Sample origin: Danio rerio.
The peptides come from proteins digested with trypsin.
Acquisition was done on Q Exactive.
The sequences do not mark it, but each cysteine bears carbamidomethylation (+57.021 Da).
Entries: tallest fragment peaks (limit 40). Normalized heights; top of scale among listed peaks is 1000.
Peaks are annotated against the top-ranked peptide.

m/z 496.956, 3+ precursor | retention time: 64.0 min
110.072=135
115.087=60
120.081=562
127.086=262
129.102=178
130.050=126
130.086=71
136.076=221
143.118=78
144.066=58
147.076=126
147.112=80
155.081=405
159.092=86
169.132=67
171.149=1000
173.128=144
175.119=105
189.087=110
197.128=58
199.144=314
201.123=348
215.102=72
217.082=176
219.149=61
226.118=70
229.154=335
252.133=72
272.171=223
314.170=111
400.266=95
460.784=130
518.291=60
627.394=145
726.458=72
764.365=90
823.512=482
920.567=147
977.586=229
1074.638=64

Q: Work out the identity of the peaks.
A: 127.086 -> internal PG-CO, 155.081 -> internal PG, 169.132 -> internal PV-CO, 171.149 -> a2, 175.119 -> y1, 189.087 -> internal DT-CO, 197.128 -> internal PV, 199.144 -> b2, 215.102 -> internal VD, 217.082 -> internal DT, 252.133 -> internal PGP, 272.171 -> y2, 314.170 -> b3, 400.266 -> y3, 460.784 -> y8 2+, 627.394 -> y5, 726.458 -> y6, 823.512 -> y7, 920.567 -> y8, 977.586 -> y9, 1074.638 -> y10

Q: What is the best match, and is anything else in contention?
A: VVDTPGPPVNLKPR, 0.99

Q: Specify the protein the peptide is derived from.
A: Titin isoform X1 (ttn.2, A0AC58GHF7), residues 19563 to 19576.